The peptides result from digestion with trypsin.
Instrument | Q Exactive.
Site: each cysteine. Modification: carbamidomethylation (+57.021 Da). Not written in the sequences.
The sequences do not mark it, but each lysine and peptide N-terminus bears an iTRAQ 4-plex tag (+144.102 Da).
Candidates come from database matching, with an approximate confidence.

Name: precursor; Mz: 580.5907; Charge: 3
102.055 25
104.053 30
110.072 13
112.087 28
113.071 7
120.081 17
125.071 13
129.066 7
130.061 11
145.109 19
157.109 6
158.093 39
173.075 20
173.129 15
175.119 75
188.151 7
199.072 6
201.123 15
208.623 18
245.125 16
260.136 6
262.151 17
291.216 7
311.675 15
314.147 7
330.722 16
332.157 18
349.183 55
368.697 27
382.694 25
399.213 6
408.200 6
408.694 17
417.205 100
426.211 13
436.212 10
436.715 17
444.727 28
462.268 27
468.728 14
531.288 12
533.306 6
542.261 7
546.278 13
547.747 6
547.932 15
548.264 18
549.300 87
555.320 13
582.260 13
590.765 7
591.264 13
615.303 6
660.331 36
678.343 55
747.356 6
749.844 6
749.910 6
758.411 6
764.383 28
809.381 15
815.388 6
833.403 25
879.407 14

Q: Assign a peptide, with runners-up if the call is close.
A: DRFSNS[Phospho]MESLSSR (99%)

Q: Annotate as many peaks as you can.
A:
y1: 175.119
y2: 262.151
y3: 349.183
y4: 462.268
y5: 549.300
y6: 678.343
y7: 809.381
b1: 260.136
b2++: 208.623
b5: 764.383
b5++: 382.694
y1-H2O: 157.109
y1-NH3: 158.093
y2-NH3: 245.125
y3-NH3: 332.157
y5-H2O: 531.288
y6-H2O: 660.331
b2-NH3: 399.213
b3-NH3: 546.278
b5-NH3: 747.356
b6-H3PO4: 833.403
b6-H3PO4++: 417.205
b9-H3PO4++: 590.765
prec-H3PO4+++: 547.932
int SL-CO: 173.129
int SL: 201.123
imm. E: 102.055
imm. M: 104.053
imm. R-NH3: 112.087
imm. F: 120.081
whole tag: 145.109
prec-H3PO4+++ 13C: 548.264

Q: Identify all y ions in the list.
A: y1, y2, y3, y4, y5, y6 and y7.